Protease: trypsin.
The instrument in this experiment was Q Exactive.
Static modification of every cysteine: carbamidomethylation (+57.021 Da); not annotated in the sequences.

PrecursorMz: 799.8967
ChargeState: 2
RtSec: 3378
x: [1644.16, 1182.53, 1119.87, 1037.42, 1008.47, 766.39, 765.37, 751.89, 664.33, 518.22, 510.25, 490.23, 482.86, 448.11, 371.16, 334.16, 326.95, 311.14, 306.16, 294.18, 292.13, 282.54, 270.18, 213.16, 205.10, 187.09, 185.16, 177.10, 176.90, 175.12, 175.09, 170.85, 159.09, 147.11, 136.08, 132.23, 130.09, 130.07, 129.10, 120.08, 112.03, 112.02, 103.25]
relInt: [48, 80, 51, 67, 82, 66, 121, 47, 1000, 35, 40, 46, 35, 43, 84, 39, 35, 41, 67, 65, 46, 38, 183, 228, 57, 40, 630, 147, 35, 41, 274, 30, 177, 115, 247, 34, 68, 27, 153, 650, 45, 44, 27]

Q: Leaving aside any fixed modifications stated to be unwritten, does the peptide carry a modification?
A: No reportable modification.

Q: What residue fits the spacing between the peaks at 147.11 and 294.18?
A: The spacing comes out at 147.07. That corresponds to phenylalanine (F), residue mass 147.07.

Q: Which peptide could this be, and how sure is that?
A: LVGFSSGWTPGSEFK (0.99)

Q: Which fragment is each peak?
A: imm F = 120.08 | y1-18 = 129.10 | y1-17 = 130.09 | y1 = 147.11 | imm W = 159.09 | int GF-28 = 177.10 | a2 = 185.16 | int GF = 205.10 | b2 = 213.16 | b3 = 270.18 | int GFS = 292.13 | y2 = 294.18 | int PGSE = 371.16 | y4 = 510.25 | int PGSEF = 518.22 | y6 = 664.33 | y7 = 765.37 | y9 = 1008.47 | y11 = 1182.53

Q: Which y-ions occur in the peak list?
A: y1, y2, y4, y6, y7, y9 and y11.

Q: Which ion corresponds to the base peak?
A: m/z: 664.33 | Ion: y6 | Description: the last 6 residues (PGSEFK), charge 1+